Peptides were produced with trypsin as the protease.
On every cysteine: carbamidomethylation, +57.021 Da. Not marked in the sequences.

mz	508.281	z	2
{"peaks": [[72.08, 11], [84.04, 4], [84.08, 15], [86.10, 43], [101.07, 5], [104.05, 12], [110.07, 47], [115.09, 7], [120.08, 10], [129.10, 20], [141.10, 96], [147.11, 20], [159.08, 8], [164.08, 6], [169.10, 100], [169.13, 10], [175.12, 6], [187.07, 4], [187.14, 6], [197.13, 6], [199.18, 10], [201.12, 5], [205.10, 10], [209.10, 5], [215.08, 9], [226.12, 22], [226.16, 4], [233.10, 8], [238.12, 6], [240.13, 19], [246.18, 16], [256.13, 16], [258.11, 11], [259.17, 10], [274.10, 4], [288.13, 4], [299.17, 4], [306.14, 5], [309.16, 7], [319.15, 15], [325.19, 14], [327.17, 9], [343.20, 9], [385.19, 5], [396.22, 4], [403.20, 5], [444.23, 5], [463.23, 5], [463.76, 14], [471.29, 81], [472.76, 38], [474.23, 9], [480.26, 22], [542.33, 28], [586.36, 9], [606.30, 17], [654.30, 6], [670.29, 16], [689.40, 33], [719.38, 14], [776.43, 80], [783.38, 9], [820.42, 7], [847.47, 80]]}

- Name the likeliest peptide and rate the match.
  APASFAPQVK
Match confidence: high
Also possible: none close

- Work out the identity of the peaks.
  Imm-V 72.08
Imm-Q-NH3 84.04
Imm-K-NH3 84.08
Imm-Q 101.07
Imm-F 120.08
y1-H2O+ 129.10
a2+ 141.10
y1+ 147.11
int(AS) 159.08
b2+ 169.10
int(PQ) 226.12
int(PAS-H2O) 238.12
b3+ 240.13
y2+ 246.18
int(PAS) 256.13
int(ASF-H2O) 288.13
a4+ 299.17
int(ASF) 306.14
b4-H2O+ 309.16
int(PQV) 325.19
b4+ 327.17
int(APQV) 396.22
int(PASF) 403.20
int(FAPQ) 444.23
y9-H2O++ 463.76
y4+ 471.29
y9++ 472.76
b5+ 474.23
y5+ 542.33
y6+ 689.40
y7+ 776.43
y8+ 847.47